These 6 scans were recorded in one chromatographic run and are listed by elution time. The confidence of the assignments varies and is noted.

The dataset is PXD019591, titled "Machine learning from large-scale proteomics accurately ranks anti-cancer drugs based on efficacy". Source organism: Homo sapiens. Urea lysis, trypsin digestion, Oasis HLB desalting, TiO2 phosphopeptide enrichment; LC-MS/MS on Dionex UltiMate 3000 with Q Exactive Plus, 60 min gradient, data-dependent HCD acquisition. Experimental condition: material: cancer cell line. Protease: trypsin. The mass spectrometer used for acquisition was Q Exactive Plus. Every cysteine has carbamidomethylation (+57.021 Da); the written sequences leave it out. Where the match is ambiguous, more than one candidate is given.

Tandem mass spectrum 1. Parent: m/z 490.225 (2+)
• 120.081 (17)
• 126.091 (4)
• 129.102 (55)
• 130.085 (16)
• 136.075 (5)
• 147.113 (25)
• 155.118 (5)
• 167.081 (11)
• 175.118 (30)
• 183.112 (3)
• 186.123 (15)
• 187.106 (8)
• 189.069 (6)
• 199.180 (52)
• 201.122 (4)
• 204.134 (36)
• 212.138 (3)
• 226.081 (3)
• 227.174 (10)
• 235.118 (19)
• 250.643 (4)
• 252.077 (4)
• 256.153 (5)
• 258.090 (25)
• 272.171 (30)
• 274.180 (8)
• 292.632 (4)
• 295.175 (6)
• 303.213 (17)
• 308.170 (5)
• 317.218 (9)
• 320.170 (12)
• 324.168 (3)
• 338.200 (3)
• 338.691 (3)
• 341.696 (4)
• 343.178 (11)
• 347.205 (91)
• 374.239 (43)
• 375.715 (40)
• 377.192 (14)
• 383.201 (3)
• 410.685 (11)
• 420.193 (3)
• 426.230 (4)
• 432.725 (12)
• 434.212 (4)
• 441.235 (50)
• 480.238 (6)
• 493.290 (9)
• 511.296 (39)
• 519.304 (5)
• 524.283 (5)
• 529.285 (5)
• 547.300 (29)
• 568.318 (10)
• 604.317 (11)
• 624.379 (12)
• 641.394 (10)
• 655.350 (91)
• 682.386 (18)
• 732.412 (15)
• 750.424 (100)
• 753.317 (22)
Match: MGS(ph)LHGLGK (prob. 99%)
Elemental formula: C38H67N12O14PS | Matched intensity: 51%
Fragment matches:
• 120.081 (17) none
• 126.091 (4) none
• 129.102 (55) y1-H2O
• 130.085 (16) y1-NH3
• 136.075 (5) none
• 147.113 (25) y1
• 155.118 (5) none
• 167.081 (11) none
• 175.118 (30) none
• 183.112 (3) none
• 186.123 (15) y2-H2O
• 187.106 (8) y2-NH3
• 189.069 (6) b2
• 199.180 (52) none
• 201.122 (4) none
• 204.134 (36) y2
• 212.138 (3) none
• 226.081 (3) none
• 227.174 (10) none
• 235.118 (19) none
• 250.643 (4) none
• 252.077 (4) none
• 256.153 (5) y5 2+
• 258.090 (25) b3-H3PO4
• 272.171 (30) none
• 274.180 (8) none
• 292.632 (4) none
• 295.175 (6) none
• 303.213 (17) none
• 308.170 (5) int. LHG
• 317.218 (9) y3
• 320.170 (12) none
• 324.168 (3) none
• 338.200 (3) none
• 338.691 (3) none
• 341.696 (4) none
• 343.178 (11) none
• 347.205 (91) y7-H3PO4 2+
• 374.239 (43) y4
• 375.715 (40) y8-H3PO4 2+
• 377.192 (14) none
• 383.201 (3) none
• 410.685 (11) none
• 420.193 (3) none
• 426.230 (4) none
• 432.725 (12) none
• 434.212 (4) none
• 441.235 (50) precursor-H3PO4 2+
• 480.238 (6) none
• 493.290 (9) none
• 511.296 (39) y5
• 519.304 (5) none
• 524.283 (5) none
• 529.285 (5) none
• 547.300 (29) none
• 568.318 (10) none
• 604.317 (11) none
• 624.379 (12) y6
• 641.394 (10) none
• 655.350 (91) none
• 682.386 (18) none
• 732.412 (15) none
• 750.424 (100) y8-H3PO4
• 753.317 (22) none

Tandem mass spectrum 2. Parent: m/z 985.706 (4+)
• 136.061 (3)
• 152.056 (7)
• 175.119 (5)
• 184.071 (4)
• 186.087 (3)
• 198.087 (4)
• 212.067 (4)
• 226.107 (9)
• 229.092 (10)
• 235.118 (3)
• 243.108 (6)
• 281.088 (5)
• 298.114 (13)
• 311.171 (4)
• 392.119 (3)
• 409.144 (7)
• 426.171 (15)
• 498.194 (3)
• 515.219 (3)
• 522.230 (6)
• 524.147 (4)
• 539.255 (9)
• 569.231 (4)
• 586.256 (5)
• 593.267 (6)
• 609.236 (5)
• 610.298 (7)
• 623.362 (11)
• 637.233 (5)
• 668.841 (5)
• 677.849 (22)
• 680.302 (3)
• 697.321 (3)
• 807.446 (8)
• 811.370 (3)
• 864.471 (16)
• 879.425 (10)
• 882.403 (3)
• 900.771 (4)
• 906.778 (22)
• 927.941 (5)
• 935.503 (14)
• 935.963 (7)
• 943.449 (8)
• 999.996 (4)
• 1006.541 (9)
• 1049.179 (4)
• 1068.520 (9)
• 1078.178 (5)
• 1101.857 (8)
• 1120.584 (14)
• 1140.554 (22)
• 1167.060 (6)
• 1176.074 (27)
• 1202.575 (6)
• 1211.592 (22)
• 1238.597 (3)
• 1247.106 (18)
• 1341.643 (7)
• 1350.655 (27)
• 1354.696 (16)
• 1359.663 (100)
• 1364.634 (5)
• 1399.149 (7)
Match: NNS(ph)QIASGQNQPQAAAGSHQLSMGQPHNAAGPSPHTLR (prob. 99%)
Elemental formula: C158H252N57O58PS | Matched intensity: 83%
Fragment matches:
• 136.061 (3) none
• 152.056 (7) none
• 175.119 (5) y1
• 184.071 (4) none
• 186.087 (3) int. GQ
• 198.087 (4) none
• 212.067 (4) b2-NH3
• 226.107 (9) none
• 229.092 (10) b2
• 235.118 (3) int. PH
• 243.108 (6) int. QN
• 281.088 (5) none
• 298.114 (13) b3-H3PO4
• 311.171 (4) none
• 392.119 (3) none
• 409.144 (7) int. S(ph)QI
• 426.171 (15) b4-H3PO4
• 498.194 (3) none
• 515.219 (3) none
• 522.230 (6) none
• 524.147 (4) b4
• 539.255 (9) b5-H3PO4
• 569.231 (4) none
• 586.256 (5) none
• 593.267 (6) none
• 609.236 (5) a5
• 610.298 (7) b6-H3PO4
• 623.362 (11) y5
• 637.233 (5) b5
• 668.841 (5) y13-H2O 2+
• 677.849 (22) y13 2+
• 680.302 (3) none
• 697.321 (3) b7-H3PO4
• 807.446 (8) y7
• 811.370 (3) none
• 864.471 (16) y8
• 879.425 (10) y17 2+
• 882.403 (3) b9-H3PO4
• 900.771 (4) none
• 906.778 (22) y27 3+
• 927.941 (5) none
• 935.503 (14) y9
• 935.963 (7) y18 2+
• 943.449 (8) none
• 999.996 (4) y19 2+
• 1006.541 (9) y10
• 1049.179 (4) y31 3+
• 1068.520 (9) y20 2+
• 1078.178 (5) y32 3+
• 1101.857 (8) y33 3+
• 1120.584 (14) y11
• 1140.554 (22) y22 2+
• 1167.060 (6) y23-H2O 2+
• 1176.074 (27) y23 2+
• 1202.575 (6) y24-H2O 2+
• 1211.592 (22) y24 2+
• 1238.597 (3) y25-NH3 2+
• 1247.106 (18) y25 2+
• 1341.643 (7) none
• 1350.655 (27) y27-H2O 2+
• 1354.696 (16) y13
• 1359.663 (100) y27 2+
• 1364.634 (5) none
• 1399.149 (7) none

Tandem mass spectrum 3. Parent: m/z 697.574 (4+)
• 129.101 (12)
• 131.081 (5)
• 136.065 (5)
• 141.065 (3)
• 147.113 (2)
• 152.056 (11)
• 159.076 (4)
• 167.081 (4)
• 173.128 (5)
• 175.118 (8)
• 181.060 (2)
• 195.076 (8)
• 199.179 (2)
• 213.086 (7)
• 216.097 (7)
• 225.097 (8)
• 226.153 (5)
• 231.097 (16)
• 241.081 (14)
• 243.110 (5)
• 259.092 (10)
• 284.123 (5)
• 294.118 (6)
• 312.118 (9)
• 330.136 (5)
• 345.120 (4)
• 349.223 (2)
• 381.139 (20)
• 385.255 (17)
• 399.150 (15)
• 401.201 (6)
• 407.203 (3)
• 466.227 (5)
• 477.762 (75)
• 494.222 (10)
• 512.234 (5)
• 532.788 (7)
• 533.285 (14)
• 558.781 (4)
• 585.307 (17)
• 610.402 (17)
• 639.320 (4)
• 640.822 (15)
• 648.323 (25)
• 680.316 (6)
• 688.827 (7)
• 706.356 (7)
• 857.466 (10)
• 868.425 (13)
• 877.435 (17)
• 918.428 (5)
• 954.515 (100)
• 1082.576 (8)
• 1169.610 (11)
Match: EEASLLSHS(ph)PGTSNQSQPCSPKPIR (prob. 55%); alternatively EEASLLS(ph)HSPGTSNQSQPCSPKPIR (prob. 20%); alternatively EEAS(ph)LLSHSPGTSNQSQPCSPKPIR (prob. 15%)
Same sequence; the site is what is uncertain.
Fragment matches for the first candidate:
• 129.101 (12) none
• 131.081 (5) int. AS-CO
• 136.065 (5) none
• 141.065 (3) int. AS-H2O
• 147.113 (2) none
• 152.056 (11) none
• 159.076 (4) int. AS
• 167.081 (4) none
• 173.128 (5) none
• 175.118 (8) y1
• 181.060 (2) none
• 195.076 (8) none
• 199.179 (2) none
• 213.086 (7) none
• 216.097 (7) int. QS
• 225.097 (8) int. SH
• 226.153 (5) int. PK
• 231.097 (16) a2
• 241.081 (14) b2-H2O
• 243.110 (5) int. NQ
• 259.092 (10) b2
• 284.123 (5) none
• 294.118 (6) none
• 312.118 (9) b3-H2O
• 330.136 (5) none
• 345.120 (4) int. PCS
• 349.223 (2) y6 2+
• 381.139 (20) none
• 385.255 (17) y3
• 399.150 (15) b4-H2O
• 401.201 (6) int. EASL
• 407.203 (3) none
• 466.227 (5) none
• 477.762 (75) y8 2+
• 494.222 (10) none
• 512.234 (5) b5-H2O
• 532.788 (7) y9-H2O 2+
• 533.285 (14) none
• 558.781 (4) none
• 585.307 (17) y10 2+
• 610.402 (17) y5
• 639.320 (4) none
• 640.822 (15) y11-NH3 2+
• 648.323 (25) none
• 680.316 (6) none
• 688.827 (7) none
• 706.356 (7) y12 2+
• 857.466 (10) y7
• 868.425 (13) y16-H2O 2+
• 877.435 (17) y16 2+
• 918.428 (5) none
• 954.515 (100) y8
• 1082.576 (8) y9
• 1169.610 (11) y10

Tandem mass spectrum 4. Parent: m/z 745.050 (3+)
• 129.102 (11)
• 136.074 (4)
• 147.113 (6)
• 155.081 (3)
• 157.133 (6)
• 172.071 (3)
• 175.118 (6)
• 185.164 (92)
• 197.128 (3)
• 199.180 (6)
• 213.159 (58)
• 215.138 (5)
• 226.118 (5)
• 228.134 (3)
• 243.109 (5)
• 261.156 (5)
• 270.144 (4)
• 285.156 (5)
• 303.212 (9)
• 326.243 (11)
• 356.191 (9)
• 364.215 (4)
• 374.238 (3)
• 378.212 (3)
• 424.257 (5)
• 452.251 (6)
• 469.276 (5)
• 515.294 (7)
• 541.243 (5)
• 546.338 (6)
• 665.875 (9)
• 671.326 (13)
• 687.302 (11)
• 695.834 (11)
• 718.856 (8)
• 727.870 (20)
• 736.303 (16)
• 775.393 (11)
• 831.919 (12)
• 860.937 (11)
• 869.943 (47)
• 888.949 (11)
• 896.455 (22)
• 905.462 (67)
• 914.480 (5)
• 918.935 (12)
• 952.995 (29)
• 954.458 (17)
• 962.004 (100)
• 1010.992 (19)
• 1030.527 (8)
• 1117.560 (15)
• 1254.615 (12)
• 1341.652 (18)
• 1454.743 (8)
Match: VILAGNLLSHSTQSRDS(ph)INK (prob. 60%); alternatively VILAGNLLSHSTQS(ph)RDSINK (prob. 25%); alternatively VILAGNLLSHST(ph)QSRDSINK (prob. 10%)
Same sequence; the site is what is uncertain.
Fragment matches for the first candidate:
• 129.102 (11) y1-H2O
• 136.074 (4) none
• 147.113 (6) y1
• 155.081 (3) none
• 157.133 (6) none
• 172.071 (3) int. GN
• 175.118 (6) none
• 185.164 (92) a2
• 197.128 (3) none
• 199.180 (6) none
• 213.159 (58) b2
• 215.138 (5) none
• 226.118 (5) none
• 228.134 (3) int. NL
• 243.109 (5) int. AGN
• 261.156 (5) y2
• 270.144 (4) none
• 285.156 (5) int. GNL
• 303.212 (9) none
• 326.243 (11) b3
• 356.191 (9) int. LAGN
• 364.215 (4) none
• 374.238 (3) y3
• 378.212 (3) none
• 424.257 (5) none
• 452.251 (6) none
• 469.276 (5) none
• 515.294 (7) none
• 541.243 (5) y4
• 546.338 (6) none
• 665.875 (9) none
• 671.326 (13) y12-H3PO4 2+
• 687.302 (11) none
• 695.834 (11) none
• 718.856 (8) none
• 727.870 (20) y13-H3PO4 2+
• 736.303 (16) none
• 775.393 (11) none
• 831.919 (12) none
• 860.937 (11) none
• 869.943 (47) y16-H3PO4 2+
• 888.949 (11) none
• 896.455 (22) none
• 905.462 (67) y17-H3PO4 2+
• 914.480 (5) none
• 918.935 (12) y16 2+
• 952.995 (29) none
• 954.458 (17) y17 2+
• 962.004 (100) y18-H3PO4 2+
• 1010.992 (19) y18 2+
• 1030.527 (8) y9-H3PO4
• 1117.560 (15) y10-H3PO4
• 1254.615 (12) y11-H3PO4
• 1341.652 (18) y12-H3PO4
• 1454.743 (8) y13-H3PO4

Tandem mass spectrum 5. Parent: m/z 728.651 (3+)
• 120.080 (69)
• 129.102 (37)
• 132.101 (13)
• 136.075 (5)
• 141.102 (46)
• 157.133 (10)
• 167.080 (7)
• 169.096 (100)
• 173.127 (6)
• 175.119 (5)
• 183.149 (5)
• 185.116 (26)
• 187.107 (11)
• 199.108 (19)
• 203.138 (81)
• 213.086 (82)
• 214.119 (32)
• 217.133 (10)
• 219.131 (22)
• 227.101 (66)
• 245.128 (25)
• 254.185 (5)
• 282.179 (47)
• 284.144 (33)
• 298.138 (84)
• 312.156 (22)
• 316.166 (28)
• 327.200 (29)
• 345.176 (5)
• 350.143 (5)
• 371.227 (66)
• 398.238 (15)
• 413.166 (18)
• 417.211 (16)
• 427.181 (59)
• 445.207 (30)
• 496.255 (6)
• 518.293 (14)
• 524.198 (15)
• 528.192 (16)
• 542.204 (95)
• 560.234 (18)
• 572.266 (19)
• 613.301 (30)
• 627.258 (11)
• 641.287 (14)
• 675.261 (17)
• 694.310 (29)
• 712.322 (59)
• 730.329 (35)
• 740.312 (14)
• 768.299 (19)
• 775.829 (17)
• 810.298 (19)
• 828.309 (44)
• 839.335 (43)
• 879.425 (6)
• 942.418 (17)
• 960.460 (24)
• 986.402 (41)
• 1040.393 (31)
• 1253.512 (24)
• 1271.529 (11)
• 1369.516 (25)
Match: TDKSS(ph)ASAPDVDDPEAFPALA (prob. 40%); alternatively TDKS(ph)SASAPDVDDPEAFPALA (prob. 35%); alternatively TDKSSAS(ph)APDVDDPEAFPALA (prob. 10%)
Same sequence; the site is what is uncertain.
Fragment matches for the first candidate:
• 120.080 (69) imm. F
• 129.102 (37) none
• 132.101 (13) none
• 136.075 (5) none
• 141.102 (46) none
• 157.133 (10) none
• 167.080 (7) none
• 169.096 (100) none
• 173.127 (6) none
• 175.119 (5) none
• 183.149 (5) none
• 185.116 (26) none
• 187.107 (11) none
• 199.108 (19) none
• 203.138 (81) y2
• 213.086 (82) none
• 214.119 (32) none
• 217.133 (10) none
• 219.131 (22) none
• 227.101 (66) none
• 245.128 (25) none
• 254.185 (5) none
• 282.179 (47) int. PAL
• 284.144 (33) none
• 298.138 (84) int. PEA
• 312.156 (22) int. PDV
• 316.166 (28) int. AFP
• 327.200 (29) none
• 345.176 (5) b3
• 350.143 (5) none
• 371.227 (66) y4
• 398.238 (15) none
• 413.166 (18) int. DPEA
• 417.211 (16) none
• 427.181 (59) int. PDVD
• 445.207 (30) int. PEAF
• 496.255 (6) none
• 518.293 (14) y5
• 524.198 (15) none
• 528.192 (16) none
• 542.204 (95) int. PDVDD
• 560.234 (18) none
• 572.266 (19) b6-H3PO4
• 613.301 (30) none
• 627.258 (11) none
• 641.287 (14) none
• 675.261 (17) none
• 694.310 (29) none
• 712.322 (59) none
• 730.329 (35) b8-H3PO4
• 740.312 (14) none
• 768.299 (19) none
• 775.829 (17) none
• 810.298 (19) b8-H2O
• 828.309 (44) b8
• 839.335 (43) none
• 879.425 (6) none
• 942.418 (17) b10-H3PO4
• 960.460 (24) none
• 986.402 (41) none
• 1040.393 (31) b10
• 1253.512 (24) none
• 1271.529 (11) b13-H3PO4
• 1369.516 (25) b13

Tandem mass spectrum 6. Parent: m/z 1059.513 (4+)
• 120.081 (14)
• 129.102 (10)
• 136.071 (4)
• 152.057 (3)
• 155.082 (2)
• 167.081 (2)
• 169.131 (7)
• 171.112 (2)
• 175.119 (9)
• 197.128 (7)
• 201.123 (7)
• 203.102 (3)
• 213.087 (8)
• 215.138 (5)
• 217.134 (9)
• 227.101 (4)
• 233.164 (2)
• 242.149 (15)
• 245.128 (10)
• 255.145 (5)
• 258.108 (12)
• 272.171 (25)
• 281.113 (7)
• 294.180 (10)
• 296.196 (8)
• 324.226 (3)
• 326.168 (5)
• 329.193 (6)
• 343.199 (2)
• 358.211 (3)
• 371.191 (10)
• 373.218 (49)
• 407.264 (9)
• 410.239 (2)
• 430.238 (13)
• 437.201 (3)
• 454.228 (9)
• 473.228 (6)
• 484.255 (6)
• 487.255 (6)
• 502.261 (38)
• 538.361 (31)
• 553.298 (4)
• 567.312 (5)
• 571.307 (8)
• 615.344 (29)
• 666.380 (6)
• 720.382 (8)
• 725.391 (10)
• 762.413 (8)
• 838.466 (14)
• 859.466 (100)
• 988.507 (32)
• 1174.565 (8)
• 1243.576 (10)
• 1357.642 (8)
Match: VTIQELTAPLLTTAQAKPGETQEEETNS(ph)GEEPFIETPR (prob. 70%); alternatively VTIQELTAPLLTTAQAKPGETQEEET(ph)NSGEEPFIETPR (prob. 5%)
Same sequence; the site is what is uncertain.
Fragment matches for the first candidate:
• 120.081 (14) imm. F
• 129.102 (10) none
• 136.071 (4) none
• 152.057 (3) none
• 155.082 (2) int. PG
• 167.081 (2) none
• 169.131 (7) none
• 171.112 (2) none
• 175.119 (9) y1
• 197.128 (7) int. TI-H2O
• 201.123 (7) b2
• 203.102 (3) int. TT
• 213.087 (8) none
• 215.138 (5) int. TI
• 217.134 (9) int. PF-CO
• 227.101 (4) int. EP
• 233.164 (2) none
• 242.149 (15) int. IQ
• 245.128 (10) int. PF
• 255.145 (5) y2-NH3
• 258.108 (12) int. QE
• 272.171 (25) y2
• 281.113 (7) none
• 294.180 (10) none
• 296.196 (8) b3-H2O
• 324.226 (3) int. PLL
• 326.168 (5) none
• 329.193 (6) none
• 343.199 (2) int. TIQ
• 358.211 (3) int. PFI
• 371.191 (10) int. IQE
• 373.218 (49) y3
• 407.264 (9) none
• 410.239 (2) none
• 430.238 (13) y7 2+
• 437.201 (3) none
• 454.228 (9) none
• 473.228 (6) none
• 484.255 (6) y4-H2O
• 487.255 (6) int. EPFI
• 502.261 (38) y4
• 538.361 (31) none
• 553.298 (4) b5-H2O
• 567.312 (5) none
• 571.307 (8) b5
• 615.344 (29) y5
• 666.380 (6) b6-H2O
• 720.382 (8) none
• 725.391 (10) none
• 762.413 (8) y6
• 838.466 (14) b8-H2O
• 859.466 (100) y7
• 988.507 (32) y8
• 1174.565 (8) y10
• 1243.576 (10) none
• 1357.642 (8) y12-H3PO4